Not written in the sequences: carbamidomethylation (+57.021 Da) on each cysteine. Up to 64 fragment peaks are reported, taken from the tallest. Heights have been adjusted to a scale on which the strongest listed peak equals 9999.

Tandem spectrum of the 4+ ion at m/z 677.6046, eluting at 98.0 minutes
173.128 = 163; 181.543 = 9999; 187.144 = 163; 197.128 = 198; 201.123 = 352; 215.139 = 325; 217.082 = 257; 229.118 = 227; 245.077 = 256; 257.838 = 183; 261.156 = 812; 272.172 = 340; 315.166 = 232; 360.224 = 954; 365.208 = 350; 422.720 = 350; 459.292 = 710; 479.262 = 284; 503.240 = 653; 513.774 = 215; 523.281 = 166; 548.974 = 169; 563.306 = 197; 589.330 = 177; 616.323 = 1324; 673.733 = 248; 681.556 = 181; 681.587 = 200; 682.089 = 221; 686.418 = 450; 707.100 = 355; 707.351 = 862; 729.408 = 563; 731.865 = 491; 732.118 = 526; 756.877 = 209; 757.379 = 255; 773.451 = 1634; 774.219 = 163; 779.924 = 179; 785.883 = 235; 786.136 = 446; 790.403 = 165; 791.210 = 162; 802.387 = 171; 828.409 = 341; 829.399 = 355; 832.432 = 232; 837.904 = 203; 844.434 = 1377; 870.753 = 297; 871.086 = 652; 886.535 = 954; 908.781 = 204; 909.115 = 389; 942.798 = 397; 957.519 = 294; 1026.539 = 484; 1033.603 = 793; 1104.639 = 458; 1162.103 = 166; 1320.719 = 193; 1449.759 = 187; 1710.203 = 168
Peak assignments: 261.156 [y(2) +NK]; 360.224 [y(3) +V]; 459.292 [y(4) +V]; 686.418 [y(6) +NL]; 773.451 [y(7) +S]; 886.535 [y(8) +L]; 1033.603 [y(9) +F]; 1104.639 [y(10) +A]; 1320.719 [y(12) +SE]; 1449.759 [y(13) +E]; 832.432 [y(15)^2 +VD]; 503.240 [b(4)]; 616.323 [b(5) +L]; 729.408 [b(6) +L]; 365.208 [b(6)^2]; 844.434 [b(7) +D]; 422.720 [b(7)^2]; 957.519 [b(8) +L]; 479.262 [b(8)^2]; 802.387 [b(14)^2]; 837.904 [b(15)^2 +A]; 1026.539 [b(9)-H2O]; 513.774 [b(9)-H2O^2]; 563.306 [b(10)-H2O^2]; 173.128 [LS-CO internal]; 201.123 [LS internal]; 217.082 [ES internal]; 229.118 [LD internal]; 245.077 [DE internal]; 315.166 [LSN internal]
Peptide matches:
* RM[+15.9949]AQLLDLSVDESEAFLSNLVVNK (0.99)
Mass error: -0.2 ppm
Intensity explained: 44%
Backbone bonds with an ion: 16 of 23
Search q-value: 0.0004
Measured neutral mass: 2706.389 Da
Order taken from the database: R1-Q4, V10-D11, S13-E14, N19-L20, N23-K24

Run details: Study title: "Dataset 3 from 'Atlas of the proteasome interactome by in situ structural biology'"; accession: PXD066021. The sample material stems from Homo sapiens. SDA in situ photo-crosslinking, streptavidin pulldown of RPN11-tagged proteasomes, TEV elution, digestion, peptide SEC then SCX fractionation, Orbitrap Eclipse with FAIMS and BoxCar acquisition. The protease used was trypsin. Instrument | Orbitrap Eclipse.